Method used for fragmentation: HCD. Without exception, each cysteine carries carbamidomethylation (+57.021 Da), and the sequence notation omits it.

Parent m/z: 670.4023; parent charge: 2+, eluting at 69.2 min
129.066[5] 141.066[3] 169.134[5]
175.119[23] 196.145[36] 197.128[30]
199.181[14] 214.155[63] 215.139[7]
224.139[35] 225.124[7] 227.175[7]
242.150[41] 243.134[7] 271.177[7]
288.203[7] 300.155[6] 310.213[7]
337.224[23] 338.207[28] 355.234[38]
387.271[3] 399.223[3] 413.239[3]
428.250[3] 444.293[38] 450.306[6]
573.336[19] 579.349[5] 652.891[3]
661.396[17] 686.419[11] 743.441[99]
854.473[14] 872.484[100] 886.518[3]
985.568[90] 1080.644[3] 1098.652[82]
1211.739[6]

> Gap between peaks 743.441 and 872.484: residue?
The spacing comes out at 129.043. That corresponds to glutamate (E), residue mass 129.043.

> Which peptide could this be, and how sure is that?
QLLLEGLEGVLR
Confidence: 0.99

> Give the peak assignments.
y1 175.119
y2 288.203
y3 387.271
y4 444.293
y5 573.336
y6 686.419
y7 743.441
y8 872.484
y9 985.568
y10 1098.652
y11 1211.739
b2 242.150
b3 355.234
y2-NH3 271.177
y8-H2O 854.473
y10-H2O 1080.644
b2-H2O 224.139
b2-NH3 225.124
b3-H2O 337.224
b3-NH3 338.207
b4-H2O 450.306
b5-H2O 579.349
a2 214.155
parent-H2O++ 661.396
int. LL-CO 199.181
int. LE-CO 215.139
int. LL 227.175
int. LE 243.134
int. LEG 300.155
int. LEGV 399.223
int. LLEG 413.239